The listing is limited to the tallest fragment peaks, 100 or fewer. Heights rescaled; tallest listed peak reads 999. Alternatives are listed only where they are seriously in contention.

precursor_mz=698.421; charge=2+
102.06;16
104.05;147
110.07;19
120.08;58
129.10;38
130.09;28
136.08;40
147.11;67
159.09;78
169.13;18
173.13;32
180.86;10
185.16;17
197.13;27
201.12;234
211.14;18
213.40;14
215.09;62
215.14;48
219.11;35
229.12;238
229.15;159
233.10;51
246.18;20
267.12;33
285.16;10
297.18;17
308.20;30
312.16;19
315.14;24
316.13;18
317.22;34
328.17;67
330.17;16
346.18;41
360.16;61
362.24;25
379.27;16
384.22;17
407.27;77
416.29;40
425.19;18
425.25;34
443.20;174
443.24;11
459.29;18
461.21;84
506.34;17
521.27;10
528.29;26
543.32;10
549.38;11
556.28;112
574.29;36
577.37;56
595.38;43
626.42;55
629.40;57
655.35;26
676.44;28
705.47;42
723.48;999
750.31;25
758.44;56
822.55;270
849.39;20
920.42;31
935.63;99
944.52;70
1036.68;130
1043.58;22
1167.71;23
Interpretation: DLMTLVPPLVGLK, 99%
Chemical formula: C65H114N14O17S; Monoisotopic mass: 1394.8207 Da; Backbone bonds with an ion: 9 of 12; From protein: Solute carrier family 41 member 3 (Slc41a3, Q921R8); Organism: Mus musculus; Residues whose order the peaks leave open: D1-L2, P8-L9, G11-L12
Interpreted peaks: y7 at 723.48 | y8 at 822.55 | b2 at 229.12 | a2 at 201.12 | b4-H2O at 443.20 | immonium M at 104.05 | y10 at 1036.68 | b5-H2O at 556.28 | y9 at 935.63 | b4 at 461.21 | internal-LVPP at 407.27 | y1 at 147.11 | internal-LMT-H2O at 328.17 | internal-MT-H2O at 215.09 | b3 at 360.16 | internal-PPLVGL at 577.37 | y6 at 626.42 | internal-MT at 233.10 | internal-TL at 215.14 | internal-LMT at 346.18 | y4 at 416.29 | y1-H2O at 129.10 | b5 at 574.29 | y3 at 317.22 | internal-PPL at 308.20 | y1-NH3 at 130.09 | internal-VP at 197.13 | b6-H2O at 655.35 | y7++ at 362.24 | y11 at 1167.71 | internal-PL at 211.14 | internal-VP-CO at 169.13

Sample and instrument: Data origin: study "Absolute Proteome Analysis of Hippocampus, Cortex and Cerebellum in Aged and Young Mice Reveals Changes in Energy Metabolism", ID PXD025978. The sample under study is from Mus musculus. Sample details: strain: C57BL/10J; extract: SDS lysate, MED FASP LysC and trypsin digest. The proteins were cleaved with trypsin. The instrument in this experiment was Q Exactive HF; ions were fragmented by HCD.